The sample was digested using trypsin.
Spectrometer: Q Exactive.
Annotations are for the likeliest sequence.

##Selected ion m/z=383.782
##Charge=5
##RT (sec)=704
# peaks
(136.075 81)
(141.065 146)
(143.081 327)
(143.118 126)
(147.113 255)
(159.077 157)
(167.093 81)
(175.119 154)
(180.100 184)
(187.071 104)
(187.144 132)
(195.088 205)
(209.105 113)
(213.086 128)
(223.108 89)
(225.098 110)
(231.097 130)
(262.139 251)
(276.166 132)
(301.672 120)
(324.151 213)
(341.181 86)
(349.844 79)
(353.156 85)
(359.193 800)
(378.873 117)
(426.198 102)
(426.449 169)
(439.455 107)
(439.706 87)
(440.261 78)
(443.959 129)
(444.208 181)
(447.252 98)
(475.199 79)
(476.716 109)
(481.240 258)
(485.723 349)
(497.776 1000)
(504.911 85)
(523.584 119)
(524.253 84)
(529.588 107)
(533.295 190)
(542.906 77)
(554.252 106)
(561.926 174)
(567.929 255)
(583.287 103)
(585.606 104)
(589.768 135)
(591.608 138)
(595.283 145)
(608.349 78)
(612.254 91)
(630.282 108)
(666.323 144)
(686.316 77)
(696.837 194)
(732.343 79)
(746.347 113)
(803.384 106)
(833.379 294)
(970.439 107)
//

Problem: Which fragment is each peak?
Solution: 136.08 Imm-Y; 143.08 b2; 147.11 y1; 159.08 internal AD-CO; 167.09 internal GH-CO; 180.10 y3++; 187.07 internal AD; 195.09 internal GH; 209.11 internal AH; 213.09 internal PD; 225.10 internal HS; 262.14 y2; 324.15 y8+++; 341.18 y3-H2O; 359.19 y3; 476.72 y8-H2O++; 485.72 y8++; 529.59 y14+++; 554.25 y9++; 567.93 y15+++; 583.29 y5; 589.77 y10++; 591.61 y16+++; 696.84 y12++; 746.35 y6; 833.38 y7; 970.44 y8

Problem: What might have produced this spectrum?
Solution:
1. AAADGHTIAHHSYSHPDK [near certain]

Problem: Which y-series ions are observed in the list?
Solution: y1, y2, y3, y5, y6, y7, y8, y9, y10, y12, y14, y15 and y16.

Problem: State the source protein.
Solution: Chitooligosaccharide deacetylase (F7D13_06580, A0ABX6EGB6, Methylocystis rosea), residues 148 to 165 (not unique: other genes encoding it, 1).